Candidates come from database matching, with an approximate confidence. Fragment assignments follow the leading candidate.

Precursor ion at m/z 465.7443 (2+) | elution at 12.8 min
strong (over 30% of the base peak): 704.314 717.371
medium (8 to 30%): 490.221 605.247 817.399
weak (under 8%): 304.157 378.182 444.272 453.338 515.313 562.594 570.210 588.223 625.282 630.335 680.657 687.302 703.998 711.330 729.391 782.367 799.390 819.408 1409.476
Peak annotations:
304.157,y2
490.221,y4
605.247,y5
704.314,y6
817.399,y7
588.223,y5-NH3
799.390,y7-H2O
Hits:
1. IIVDGEER (confidence 0.99)
Mods: none; Molecular formula: C39H67N11O15; Calculated mass: 929.4818 Da; Precursor mass error: -8.3 ppm; Backbone bonds with an ion: 5 of 7

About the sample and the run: The origin of the sample is Periconia digitata. Experimental condition: strain: Y3 (CNCM I-4278); material: mycelium. Proteolysis was carried out with trypsin. Measured on timsTOF Pro.